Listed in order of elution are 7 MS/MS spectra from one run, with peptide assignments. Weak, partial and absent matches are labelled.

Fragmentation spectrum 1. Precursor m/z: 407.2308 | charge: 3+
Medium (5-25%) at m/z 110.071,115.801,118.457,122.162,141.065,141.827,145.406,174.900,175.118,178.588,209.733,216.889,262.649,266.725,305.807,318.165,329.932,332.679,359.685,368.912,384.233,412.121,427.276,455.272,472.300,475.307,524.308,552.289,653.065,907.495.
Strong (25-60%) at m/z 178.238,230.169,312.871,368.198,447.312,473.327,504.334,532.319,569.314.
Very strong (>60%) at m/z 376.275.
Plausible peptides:
- RVQANM(+15.99)GAK(+229.16) - 99%
Calculated monoisotopic mass: 1218.6706 Da
Bond coverage: 6 of 8
From protein: methylmalonate-semialdehyde dehydrogenase (CoA acylating) (ALDH6A1, A0ABI8AAA9)
Position in protein: 314-322
Measured neutral mass: 1218.671 Da
Peak identities:
ion	m/z
y1	376.275
y2	447.312
y3	504.334
b3	384.233
b4	455.272
b5	569.314
b5-NH3	552.289
a4	427.276
whole tag	230.169

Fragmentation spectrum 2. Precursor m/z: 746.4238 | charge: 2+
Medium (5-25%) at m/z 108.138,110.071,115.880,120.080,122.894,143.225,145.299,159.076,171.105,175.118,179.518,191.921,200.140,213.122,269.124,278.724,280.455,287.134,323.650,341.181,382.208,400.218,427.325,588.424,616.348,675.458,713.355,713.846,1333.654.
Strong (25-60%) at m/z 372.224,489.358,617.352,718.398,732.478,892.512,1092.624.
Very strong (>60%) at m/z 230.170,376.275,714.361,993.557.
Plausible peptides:
- TGAGLVTC(+57.02)GSVLK(+229.16) - 99%
Calculated monoisotopic mass: 1490.8330 Da
Bond coverage: 10 of 12
From protein: MIR domain-containing protein (SDF2L1, A0ABI8AK95)
Position in protein: 72-84
Measured neutral mass: 1490.833 Da
Peak identities:
ion	m/z
y1	376.275
y2	489.358
y3	588.424
y4	675.458
y5	732.478
y6	892.512
y7	993.557
y8	1092.624
b2	159.076
b4	287.134
b5	400.218
b4-H2O	269.124
b5-H2O	382.208
a5	372.224
whole tag	230.170

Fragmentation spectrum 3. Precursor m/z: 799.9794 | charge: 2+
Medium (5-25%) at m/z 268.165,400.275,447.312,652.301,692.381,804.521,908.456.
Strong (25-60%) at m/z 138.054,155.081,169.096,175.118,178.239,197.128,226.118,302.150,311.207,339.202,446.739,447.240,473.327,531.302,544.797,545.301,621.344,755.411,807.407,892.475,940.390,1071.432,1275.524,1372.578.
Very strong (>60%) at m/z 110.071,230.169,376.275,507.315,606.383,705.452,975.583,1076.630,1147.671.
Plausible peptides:
- LGPALATGNVVVMK(+229.16) - 99%
Calculated monoisotopic mass: 1597.9428 Da
Bond coverage: 10 of 13
From protein: Aldehyde dehydrogenase domain-containing protein (ALDH2, A0ABI8ADG5)
Position in protein: 196-209
Measured neutral mass: 1597.944 Da
Peak identities:
ion	m/z
y1	376.275
y2	507.315
y3	606.383
y4	705.452
y5	804.521
y7	975.583
y8	1076.630
y9	1147.671
b3	268.165
b4	339.202
a4	311.207
internal-GPA	226.118
whole tag	230.169

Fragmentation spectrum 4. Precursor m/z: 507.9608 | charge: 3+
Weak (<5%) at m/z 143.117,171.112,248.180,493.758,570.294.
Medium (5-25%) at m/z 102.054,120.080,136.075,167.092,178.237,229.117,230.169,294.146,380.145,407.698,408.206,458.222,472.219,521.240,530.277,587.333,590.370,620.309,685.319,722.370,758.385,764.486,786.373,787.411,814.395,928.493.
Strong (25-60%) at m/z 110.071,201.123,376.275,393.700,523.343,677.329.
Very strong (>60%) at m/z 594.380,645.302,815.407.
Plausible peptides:
- (+229.16)-N(+0.98)GQDLGIAFK(+229.16) - 98%
Calculated monoisotopic mass: 1520.8604 Da
Bond coverage: 7 of 9
From protein: Uncharacterized protein (HNRNPU, A0ABI7WM29)
Position in protein: 424-433
Measured neutral mass: 1520.861 Da
Peak identities:
ion	m/z
y1	376.275
y2	523.343
y3	594.380
y5	764.486
b3	530.277
b4	645.302
b5	758.385
b6	815.407
b7	928.493
a6	787.411
internal-LG-CO	143.117
internal-LG	171.112
internal-DL-CO	201.123
internal-DL	229.117
F immonium	120.080
whole tag	230.169

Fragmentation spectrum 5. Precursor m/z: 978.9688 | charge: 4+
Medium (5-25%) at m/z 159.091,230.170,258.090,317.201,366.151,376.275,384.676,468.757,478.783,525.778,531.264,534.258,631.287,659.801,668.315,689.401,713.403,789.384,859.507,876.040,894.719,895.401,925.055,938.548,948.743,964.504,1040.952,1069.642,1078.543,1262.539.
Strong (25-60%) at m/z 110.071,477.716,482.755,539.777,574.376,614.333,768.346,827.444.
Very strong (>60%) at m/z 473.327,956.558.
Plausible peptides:
- (+229.16)-SPAEVNHNPC(+57.02)LENN(+0.98)GGC(+57.02)THFC(+57.02)FALPGLDTPK(+229.16) - 80%
- (+229.16)-SPAEVNHNPC(+57.02)LEN(+0.98)NGGC(+57.02)THFC(+57.02)FALPGLDTPK(+229.16) - 15%
Too few site-determining ions to place the modification firmly.
From protein: EGF-like domain-containing protein (LRP2, A0ABI8A380)
Position in protein: 2338-2368
Measured neutral mass: 3911.846 Da
Peak identities, assuming the first:
ion	m/z
y1	376.275
y2	473.327
y3	574.376
y4	689.401
y6	859.507
y7	956.558
y7^2	478.783
y8	1069.642
b1	317.201
b4	614.333
b5	713.403
b6	827.444
b7	964.504
b7^2	482.755
b8	1078.543
b8^2	539.777
b10^2	668.315
b12^2	789.384
b17^2	1040.952
b21^3	876.040
b22^3	925.055
b23^3	948.743
y7-H2O	938.548
b8-NH3^2	531.264
b10-NH3^2	659.801
b14-NH3^2	895.401
internal-PC(+57.02)	258.090
internal-NHN	366.151
H immonium	110.071
whole tag	230.170

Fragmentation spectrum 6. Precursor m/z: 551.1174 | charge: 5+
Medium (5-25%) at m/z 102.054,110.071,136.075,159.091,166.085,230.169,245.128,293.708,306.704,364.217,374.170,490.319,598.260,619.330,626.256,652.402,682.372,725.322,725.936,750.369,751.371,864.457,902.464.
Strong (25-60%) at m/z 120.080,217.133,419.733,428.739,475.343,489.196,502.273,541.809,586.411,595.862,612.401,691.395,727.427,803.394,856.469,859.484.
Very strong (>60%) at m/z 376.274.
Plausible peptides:
- (+229.16)-K(+229.16)EDLVFIFWAPEC(+57.02)APLK(+229.16) isolated at M+1 - 60%
- something else - 40%
Measured neutral mass: 2750.551 Da (M+1 peak)
Peak identities:
ion	m/z
y1	376.274
y3	586.411
y3^2	293.708
b6^2	595.862
b7^2	652.402
b8^2	725.936
E immonium	102.054
F immonium	120.080
W immonium	159.091
whole tag	230.169

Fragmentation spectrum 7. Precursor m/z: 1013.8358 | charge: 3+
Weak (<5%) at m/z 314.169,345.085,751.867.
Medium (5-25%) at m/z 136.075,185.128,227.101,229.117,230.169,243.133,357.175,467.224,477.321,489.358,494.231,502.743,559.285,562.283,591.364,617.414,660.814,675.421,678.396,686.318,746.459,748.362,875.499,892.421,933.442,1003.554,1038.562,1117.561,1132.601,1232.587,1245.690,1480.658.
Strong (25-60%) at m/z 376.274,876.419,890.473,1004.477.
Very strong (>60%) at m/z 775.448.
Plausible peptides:
- (+229.16)-MSNWQGAIDSC(+57.02)LEALEIDPSNTK(+229.16) isolated at M+2 - 99%
Calculated monoisotopic mass: 3036.4938 Da
Bond coverage: 16 of 22
From protein: Peptidyl-prolyl cis-trans isomerase D (PPID, G3XEW7)
Position in protein: 286-308
Measured neutral mass: 3038.486 Da (M+2 peak)
Peak identities:
ion	m/z
y1	376.274
y2	477.321
y3	591.364
y4	678.396
y5	775.448
y6	890.473
y7	1003.554
y8	1132.601
y9	1245.690
b3	562.283
b4	748.362
b5	876.419
b6	933.442
b7	1004.477
b8	1117.561
b9	1232.587
internal-AI	185.128
internal-ID	229.117
internal-LE	243.133
internal-LEA	314.169
internal-GAID	357.175
whole tag	230.169

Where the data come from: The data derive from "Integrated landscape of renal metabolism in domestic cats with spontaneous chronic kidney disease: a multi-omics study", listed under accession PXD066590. The sample was obtained from Felis catus. Experimental condition: material: kidney cortex. Proteins were proteolysed with trypsin. Spectrometer: Orbitrap Fusion Lumos.